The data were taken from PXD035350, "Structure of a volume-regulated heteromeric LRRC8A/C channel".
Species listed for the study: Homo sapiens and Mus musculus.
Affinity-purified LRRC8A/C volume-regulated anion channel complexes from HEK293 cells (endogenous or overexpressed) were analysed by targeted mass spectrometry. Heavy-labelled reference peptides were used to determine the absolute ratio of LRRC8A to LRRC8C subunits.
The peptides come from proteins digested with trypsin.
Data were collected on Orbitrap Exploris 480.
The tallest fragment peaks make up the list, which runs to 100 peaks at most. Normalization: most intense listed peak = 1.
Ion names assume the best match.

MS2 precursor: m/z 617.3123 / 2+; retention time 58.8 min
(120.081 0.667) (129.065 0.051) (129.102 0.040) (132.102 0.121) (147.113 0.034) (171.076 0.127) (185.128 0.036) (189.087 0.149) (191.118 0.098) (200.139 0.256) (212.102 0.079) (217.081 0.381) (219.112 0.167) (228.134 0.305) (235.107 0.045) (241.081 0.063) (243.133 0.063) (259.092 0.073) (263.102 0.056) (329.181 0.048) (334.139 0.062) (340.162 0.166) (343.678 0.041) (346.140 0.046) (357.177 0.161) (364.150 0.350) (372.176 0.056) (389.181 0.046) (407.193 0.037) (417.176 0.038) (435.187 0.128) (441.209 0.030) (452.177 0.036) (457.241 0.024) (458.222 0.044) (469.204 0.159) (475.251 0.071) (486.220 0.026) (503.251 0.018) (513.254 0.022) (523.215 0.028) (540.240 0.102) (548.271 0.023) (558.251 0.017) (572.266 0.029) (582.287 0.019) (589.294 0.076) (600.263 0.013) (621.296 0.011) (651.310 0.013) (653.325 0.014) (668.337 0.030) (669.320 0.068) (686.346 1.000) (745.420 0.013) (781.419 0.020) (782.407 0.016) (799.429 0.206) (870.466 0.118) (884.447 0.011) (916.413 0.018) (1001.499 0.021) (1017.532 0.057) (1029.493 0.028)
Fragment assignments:
y1 +K	147.113
y4 +QEA	475.251
y5 +N	589.294
y6 +P	686.346
y6 2+	343.678
y7 +L	799.429
y8 +A	870.466
y9 +F	1017.532
b2 +TD	217.081
b3 +F	364.150
b4 +A	435.187
b5 +L	548.271
y1-H2O	129.102
y2-H2O	200.139
y3-H2O	329.181
y4-H2O	457.241
y4-NH3	458.222
y5-NH3	572.266
y6-H2O	668.337
y6-NH3	669.320
y7-H2O	781.419
y7-NH3	782.407
b3-H2O	346.140
b4-H2O	417.176
a2	189.087
a4	407.193
int. AL	185.128
int. FA-CO	191.118
int. PN	212.102
int. FA	219.112
int. DF-CO	235.107
int. DF	263.102
int. DFA	334.139
int. PNQ	340.162
int. PNQE	469.204
int. PNQEA	540.240
Imm-F	120.081
Candidate peptides:
- TDFALPNQEAK - 90%
Modified residues: none
Calculated mass: 1232.6037 Da
Species: Homo sapiens